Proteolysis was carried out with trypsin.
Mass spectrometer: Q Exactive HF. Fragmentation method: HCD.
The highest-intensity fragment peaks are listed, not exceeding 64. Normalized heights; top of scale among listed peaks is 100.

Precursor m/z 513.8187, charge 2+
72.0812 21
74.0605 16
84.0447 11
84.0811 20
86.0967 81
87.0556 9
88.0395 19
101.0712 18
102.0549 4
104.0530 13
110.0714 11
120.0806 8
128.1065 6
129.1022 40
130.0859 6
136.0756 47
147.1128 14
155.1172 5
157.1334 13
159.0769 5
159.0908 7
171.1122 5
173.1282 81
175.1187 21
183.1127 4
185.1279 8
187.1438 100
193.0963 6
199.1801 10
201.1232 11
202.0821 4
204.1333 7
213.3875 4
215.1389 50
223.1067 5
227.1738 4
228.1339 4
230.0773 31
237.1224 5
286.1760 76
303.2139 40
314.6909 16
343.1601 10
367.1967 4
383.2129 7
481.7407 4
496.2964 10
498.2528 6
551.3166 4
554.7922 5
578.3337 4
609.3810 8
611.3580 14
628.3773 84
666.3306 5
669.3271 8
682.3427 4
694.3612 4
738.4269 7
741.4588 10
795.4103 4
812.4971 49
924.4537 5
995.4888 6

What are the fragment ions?
74.0605 a1+; 84.0811 immonium K-NH3; 86.0967 immonium L/I; 88.0395 immonium D; 157.1334 internal-IA-CO; 175.1187 y1+; 185.1279 internal-IA; 187.1438 a2+; 215.1389 b2+; 286.1760 b3+; 303.2139 y2+; 314.6909 y5++; 628.3773 y5+; 741.4588 y6+; 812.4971 y7+

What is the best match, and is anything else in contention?
TIAIPLDKR 99%

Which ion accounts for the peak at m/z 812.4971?
For m/z 812.4971, the assignment is y7+: the last 7 residues (AIPLDKR), charge 1+.

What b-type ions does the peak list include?
b2 and b3.

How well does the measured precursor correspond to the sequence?
Since the calculated m/z is 513.8189, the error works out to -0.5 ppm.

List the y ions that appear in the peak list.
y1, y2, y5, y6 and y7.